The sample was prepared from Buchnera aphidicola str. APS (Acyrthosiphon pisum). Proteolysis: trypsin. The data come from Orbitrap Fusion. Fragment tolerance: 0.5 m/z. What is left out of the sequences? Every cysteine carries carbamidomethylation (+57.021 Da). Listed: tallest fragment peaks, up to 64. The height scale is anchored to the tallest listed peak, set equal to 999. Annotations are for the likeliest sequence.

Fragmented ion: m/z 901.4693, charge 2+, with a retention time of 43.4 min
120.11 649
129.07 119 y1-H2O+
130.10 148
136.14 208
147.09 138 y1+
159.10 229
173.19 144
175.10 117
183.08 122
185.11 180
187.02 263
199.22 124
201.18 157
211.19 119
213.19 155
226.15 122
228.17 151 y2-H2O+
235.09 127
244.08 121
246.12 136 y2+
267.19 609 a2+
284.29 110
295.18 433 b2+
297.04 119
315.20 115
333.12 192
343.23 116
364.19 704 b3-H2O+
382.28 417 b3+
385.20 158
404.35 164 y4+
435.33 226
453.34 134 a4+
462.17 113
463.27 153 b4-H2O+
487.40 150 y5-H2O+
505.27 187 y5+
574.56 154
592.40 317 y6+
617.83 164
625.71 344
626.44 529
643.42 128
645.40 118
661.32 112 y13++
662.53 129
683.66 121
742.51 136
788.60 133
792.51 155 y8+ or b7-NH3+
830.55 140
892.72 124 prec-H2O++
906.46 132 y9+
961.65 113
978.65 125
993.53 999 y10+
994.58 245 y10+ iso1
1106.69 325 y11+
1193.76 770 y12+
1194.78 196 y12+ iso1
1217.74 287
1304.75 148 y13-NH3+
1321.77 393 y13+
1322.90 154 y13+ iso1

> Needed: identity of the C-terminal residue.
Lysine (K)

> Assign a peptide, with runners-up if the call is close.
FFSVQSISNSLSTASVK (high, 99%)

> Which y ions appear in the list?
y1, y2, y4, y5, y6, y9, y10, y11, y12 and y13.

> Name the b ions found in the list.
b2 and b3.